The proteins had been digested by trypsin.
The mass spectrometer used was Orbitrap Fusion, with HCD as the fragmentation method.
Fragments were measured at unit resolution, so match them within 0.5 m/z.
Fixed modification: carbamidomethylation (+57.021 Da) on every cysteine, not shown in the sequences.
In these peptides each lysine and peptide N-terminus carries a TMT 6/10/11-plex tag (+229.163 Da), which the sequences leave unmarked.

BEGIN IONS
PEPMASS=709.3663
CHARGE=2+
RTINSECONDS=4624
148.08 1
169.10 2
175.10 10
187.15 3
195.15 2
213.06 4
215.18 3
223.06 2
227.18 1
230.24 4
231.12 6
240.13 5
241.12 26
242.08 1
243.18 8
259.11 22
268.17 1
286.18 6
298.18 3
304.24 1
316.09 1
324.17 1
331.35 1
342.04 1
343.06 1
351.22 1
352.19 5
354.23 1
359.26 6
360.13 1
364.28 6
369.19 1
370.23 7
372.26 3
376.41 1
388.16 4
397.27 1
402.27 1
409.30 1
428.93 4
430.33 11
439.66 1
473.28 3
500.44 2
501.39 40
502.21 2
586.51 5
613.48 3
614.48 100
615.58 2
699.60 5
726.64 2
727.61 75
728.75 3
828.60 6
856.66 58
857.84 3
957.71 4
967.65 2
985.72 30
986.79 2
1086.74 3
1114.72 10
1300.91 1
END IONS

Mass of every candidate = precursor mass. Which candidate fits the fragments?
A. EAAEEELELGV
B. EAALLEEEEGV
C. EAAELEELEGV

B, which is EAALLEEEEGV.

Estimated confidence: 0.99
What each peak is: 614.48 (b4); 727.61 (b5); 856.66 (b6); 501.39 (b3); 985.72 (b7); 430.33 (b2); 1114.72 (b8); 175.10 (y2); 359.26 (b1); 286.18 (y3-H2O); 828.60 (a6); 699.60 (a5); 586.51 (a4); 957.71 (a7); 1086.74 (a8); 857.84 (b6 isotope); 728.75 (b5 isotope); 473.28 (a3); 615.58 (b4 isotope); 502.21 (b3 isotope); 986.79 (b7 isotope); 360.13 (b1 isotope)